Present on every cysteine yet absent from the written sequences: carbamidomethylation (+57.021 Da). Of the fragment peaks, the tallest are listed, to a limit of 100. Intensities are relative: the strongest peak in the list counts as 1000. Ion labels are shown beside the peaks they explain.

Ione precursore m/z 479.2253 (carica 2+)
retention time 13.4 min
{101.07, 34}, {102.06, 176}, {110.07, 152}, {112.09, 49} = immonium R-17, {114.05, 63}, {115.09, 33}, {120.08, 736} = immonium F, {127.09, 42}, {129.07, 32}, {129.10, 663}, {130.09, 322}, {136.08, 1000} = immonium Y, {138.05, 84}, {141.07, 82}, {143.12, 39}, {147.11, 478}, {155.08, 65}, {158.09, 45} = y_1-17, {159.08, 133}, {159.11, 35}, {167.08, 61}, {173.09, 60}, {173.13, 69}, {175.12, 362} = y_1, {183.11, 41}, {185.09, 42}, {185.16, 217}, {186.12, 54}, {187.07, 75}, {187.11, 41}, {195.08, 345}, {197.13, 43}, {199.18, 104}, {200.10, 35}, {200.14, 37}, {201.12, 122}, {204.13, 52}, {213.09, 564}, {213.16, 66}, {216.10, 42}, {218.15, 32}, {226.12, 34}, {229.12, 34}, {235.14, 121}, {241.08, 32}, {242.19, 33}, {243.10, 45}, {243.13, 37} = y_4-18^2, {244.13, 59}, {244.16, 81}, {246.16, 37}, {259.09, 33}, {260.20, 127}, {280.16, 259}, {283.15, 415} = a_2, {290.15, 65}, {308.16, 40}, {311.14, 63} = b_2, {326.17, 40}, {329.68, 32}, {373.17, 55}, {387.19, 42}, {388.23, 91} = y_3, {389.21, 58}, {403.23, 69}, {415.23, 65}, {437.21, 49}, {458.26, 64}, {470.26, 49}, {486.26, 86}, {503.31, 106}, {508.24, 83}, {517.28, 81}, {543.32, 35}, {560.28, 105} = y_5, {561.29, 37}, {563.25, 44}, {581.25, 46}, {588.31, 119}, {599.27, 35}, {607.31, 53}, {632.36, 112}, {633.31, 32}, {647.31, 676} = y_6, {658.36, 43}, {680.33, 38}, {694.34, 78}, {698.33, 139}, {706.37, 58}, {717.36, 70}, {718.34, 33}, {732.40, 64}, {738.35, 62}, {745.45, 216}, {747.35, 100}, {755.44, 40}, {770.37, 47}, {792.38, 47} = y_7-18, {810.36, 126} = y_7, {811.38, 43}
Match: FYSGDNVR (98%)
Modified residues: none; Calculated monoisotopic mass: 956.4352 Da; Mass error: +0.9 ppm; Source protein: Outer envelope pore protein 24B, chloroplastic (OEP24B, Q8H0Y1); Location: 156-163; Taxon: Arabidopsis thaliana; Order taken from the database: G4-D5, N6-V7

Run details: Material from Arabidopsis thaliana was analysed. Cleaved with trypsin. MS used: Q Exactive Plus.